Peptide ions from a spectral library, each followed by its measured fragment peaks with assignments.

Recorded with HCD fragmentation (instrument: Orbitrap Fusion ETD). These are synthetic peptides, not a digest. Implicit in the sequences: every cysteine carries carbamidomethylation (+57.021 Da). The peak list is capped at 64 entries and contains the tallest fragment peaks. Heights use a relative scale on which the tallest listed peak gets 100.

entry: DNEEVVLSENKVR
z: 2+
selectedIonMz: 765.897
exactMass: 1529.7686
mass: [102.056, 110.072, 129.103, 147.114, 175.121, 178.224, 185.057, 202.084, 230.079, 231.062, 239.141, 240.135, 241.083, 244.095, 259.093, 274.189, 314.100, 340.152, 341.112, 342.095, 358.162, 359.122, 360.106, 373.139, 374.122, 402.285, 443.146, 453.129, 460.172, 470.156, 471.138, 488.166, 489.156, 499.301, 516.331, 524.201, 542.215, 552.199, 569.226, 570.205, 587.236, 587.334, 588.228, 645.372, 651.363, 669.281, 686.308, 687.297, 708.379, 708.880, 715.379, 732.405, 748.375, 756.892, 757.380, 757.876, 828.461, 845.489, 927.536, 944.558, 1043.629, 1144.518, 1172.672, 1301.700]
rel_int: [4, 2, 9, 3, 19, 4, 10, 2, 30, 5, 2, 2, 6, 3, 13, 5, 2, 5, 4, 10, 10, 20, 9, 2, 2, 2, 6, 7, 2, 6, 13, 27, 13, 2, 12, 3, 5, 5, 5, 8, 18, 2, 10, 13, 6, 5, 5, 2, 2, 6, 4, 64, 2, 2, 5, 6, 6, 80, 3, 100, 42, 5, 20, 5]
label: ["Imm-E", null, null, null, "y1", null, null, "a2", "b2", null, null, null, "internal-EE-H2O", "internal-NE", "internal-EE", "y2", null, "internal-EEV-H2O", "b3-H2O", "b3-NH3", "internal-EEV", "b3", null, "internal-NEE", null, "y3", null, null, "a4", "b4-H2O", "b4-NH3", "b4", null, "y4-NH3", "y4", null, null, null, "b5-H2O", "b5-NH3", "b5", null, null, "y5", "y11++", "b6-NH3", "b6", null, "y12++", null, "y6-NH3", "y6", null, "prec-H2O++", "prec-NH3++", "prec-NH3++ isotope", "y7-NH3", "y7", "y8-NH3", "y8", "y9", null, "y10", null]
Reliability: firm